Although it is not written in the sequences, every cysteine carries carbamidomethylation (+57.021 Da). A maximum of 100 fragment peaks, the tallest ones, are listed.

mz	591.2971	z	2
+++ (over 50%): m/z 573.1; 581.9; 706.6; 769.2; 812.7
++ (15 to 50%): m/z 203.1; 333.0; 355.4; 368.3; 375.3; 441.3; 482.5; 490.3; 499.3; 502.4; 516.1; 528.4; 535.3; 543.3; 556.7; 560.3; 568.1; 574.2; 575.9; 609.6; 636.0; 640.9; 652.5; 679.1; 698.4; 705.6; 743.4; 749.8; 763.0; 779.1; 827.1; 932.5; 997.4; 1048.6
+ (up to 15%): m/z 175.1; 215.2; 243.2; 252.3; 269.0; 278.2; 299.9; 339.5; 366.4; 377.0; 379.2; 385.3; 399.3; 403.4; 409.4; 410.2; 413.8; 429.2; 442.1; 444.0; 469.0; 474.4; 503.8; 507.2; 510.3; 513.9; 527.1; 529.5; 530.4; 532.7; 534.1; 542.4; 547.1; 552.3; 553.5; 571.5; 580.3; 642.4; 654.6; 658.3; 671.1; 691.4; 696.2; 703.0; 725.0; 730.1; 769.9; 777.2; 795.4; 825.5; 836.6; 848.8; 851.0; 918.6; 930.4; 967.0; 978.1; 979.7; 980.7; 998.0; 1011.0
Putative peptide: ALDICGLYEK
Estimated confidence: 95%
Modifications: only the fixed ones | Calculated monoisotopic mass: 1180.5798 Da | Explained intensity: 21% | Bond coverage: 6 of 9 | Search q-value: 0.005 | Order not shown by the fragments: A1-L2, Y8-K10
Fragment matches: 299.9 b3, 385.3 a4 or y6++, 552.3 y4, 573.1 b5, 574.2 b5 isotope, 581.9 p-H2O++, 743.4 b7, 769.2 y6, 997.4 y8

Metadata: The study's record names Acetobacterium wieringae and Anaerotignum neopropionicum DSM 3847. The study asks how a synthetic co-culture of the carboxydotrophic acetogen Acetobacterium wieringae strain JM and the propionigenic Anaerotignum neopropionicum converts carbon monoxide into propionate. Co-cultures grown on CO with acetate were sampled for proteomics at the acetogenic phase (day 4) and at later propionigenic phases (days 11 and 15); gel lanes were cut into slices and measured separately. Conditions of this sample: strain: Acetobacterium wieringae strain JM + Anaerotignum neopropionicum DSM 3847; material: cell pellet; treatment: carbon monoxide with 20 mM acetate; medium: basal medium with 1 mM formate, 0.1 g/L yeast extract, 20 mM acetate, CO/N2/CO2 (50:30:20) headspace; time: day 15; extract: SDS lysate, in-gel trypsin digest; fraction: gel slice 2. Enzymatic digestion was performed using trypsin. MS2 spectra: CID, acquired on LTQ Orbitrap. The fragment scans are low resolution (about ±0.5 m/z).